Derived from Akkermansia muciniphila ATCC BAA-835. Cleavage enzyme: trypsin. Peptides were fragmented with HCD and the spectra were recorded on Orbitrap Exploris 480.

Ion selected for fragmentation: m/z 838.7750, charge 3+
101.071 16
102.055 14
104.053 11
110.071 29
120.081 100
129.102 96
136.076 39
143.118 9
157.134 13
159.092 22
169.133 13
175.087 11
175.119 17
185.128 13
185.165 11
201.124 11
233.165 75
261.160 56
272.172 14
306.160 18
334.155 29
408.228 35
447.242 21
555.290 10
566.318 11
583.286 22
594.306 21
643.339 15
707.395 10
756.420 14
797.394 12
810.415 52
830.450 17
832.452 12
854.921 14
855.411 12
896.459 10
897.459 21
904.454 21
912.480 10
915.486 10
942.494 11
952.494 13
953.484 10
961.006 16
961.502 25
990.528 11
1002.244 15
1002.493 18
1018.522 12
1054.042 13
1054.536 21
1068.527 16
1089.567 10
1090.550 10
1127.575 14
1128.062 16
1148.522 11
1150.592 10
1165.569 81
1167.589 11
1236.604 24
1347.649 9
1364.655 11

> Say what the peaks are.
y4+ = 555.290, y7+ = 810.415, y8+ = 897.459, y10+ = 1068.527, y11+ = 1165.569, y11++ = 583.286, y12+ = 1236.604, y13+ = 1364.655, y15++ = 797.394, y16++ = 854.921, y17++ = 904.454, y18++ = 961.006, y20++ = 1127.575, b2+ = 261.160, b3+ = 408.228, b4+ = 594.306, b5+ = 707.395, b19++ = 1054.042, y1-H2O+ = 129.102, y11-NH3+ = 1148.522, y13-NH3+ = 1347.649, y18-NH3++ = 952.494, a2+ = 233.165, a4+ = 566.318, int FW-CO = 306.160, int FW = 334.155, int IFW = 447.242, imm(Q) = 101.071, imm(F) = 120.081, imm(W) = 159.092, y18++ 13C = 961.502, b19++ 13C = 1054.536

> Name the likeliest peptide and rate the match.
FIFWLVDTKQAPGNSPGTFNFK - highly likely

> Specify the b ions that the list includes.
b2, b3, b4, b5 and b19.

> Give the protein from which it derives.
Thioredoxin family protein (Amuc_0852, B2UQF0), residues 98 to 119.